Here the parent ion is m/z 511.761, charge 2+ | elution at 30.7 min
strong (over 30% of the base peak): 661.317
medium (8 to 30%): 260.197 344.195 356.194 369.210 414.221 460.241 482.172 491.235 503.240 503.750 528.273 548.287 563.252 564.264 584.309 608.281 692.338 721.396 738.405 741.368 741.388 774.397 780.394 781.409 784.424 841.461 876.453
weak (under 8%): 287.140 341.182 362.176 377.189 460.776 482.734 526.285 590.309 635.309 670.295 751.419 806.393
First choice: FTIPENSSK, probability 90%
PTMs: none; Formula: C45H71N11O16; Calculated monoisotopic mass: 1021.5080 Da; Bonds covered: 3 of 8; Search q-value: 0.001; Measured neutral mass: 1021.507 Da; Order taken from the database: F1-T2, E5-K9
Peak identities: 661.317: y(6)+, 774.397: y(7)+, 564.264: y(5)+, 344.195: b(3)-H2O+, 503.240: p-NH3++

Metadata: The sample was sourced from Phocaeicola dorei CL02T00C15. The sample: strain: CL02T00C15; medium: SAB+ broth. The proteins underwent trypsin digestion. Instrument = timsTOF Pro.